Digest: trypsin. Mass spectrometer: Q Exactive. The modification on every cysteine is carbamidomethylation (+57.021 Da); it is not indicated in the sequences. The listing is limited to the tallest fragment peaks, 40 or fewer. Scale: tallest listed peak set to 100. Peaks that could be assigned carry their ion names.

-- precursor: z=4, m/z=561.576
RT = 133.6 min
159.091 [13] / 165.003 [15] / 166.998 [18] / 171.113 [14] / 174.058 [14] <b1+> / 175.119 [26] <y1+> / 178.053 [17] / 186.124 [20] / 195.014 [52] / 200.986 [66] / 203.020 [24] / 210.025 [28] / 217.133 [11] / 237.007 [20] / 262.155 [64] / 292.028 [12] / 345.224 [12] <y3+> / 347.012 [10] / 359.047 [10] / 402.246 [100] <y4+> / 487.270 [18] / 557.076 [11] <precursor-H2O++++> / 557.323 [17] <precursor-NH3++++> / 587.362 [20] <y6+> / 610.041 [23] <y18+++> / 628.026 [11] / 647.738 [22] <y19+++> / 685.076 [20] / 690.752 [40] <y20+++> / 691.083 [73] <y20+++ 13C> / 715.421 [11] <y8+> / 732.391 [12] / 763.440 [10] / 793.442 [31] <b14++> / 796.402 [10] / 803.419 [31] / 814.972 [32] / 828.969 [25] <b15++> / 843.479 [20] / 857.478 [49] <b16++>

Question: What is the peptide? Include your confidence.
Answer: (+42.01)-MELFLAGRRVLVTGAGKGIGR - 0.99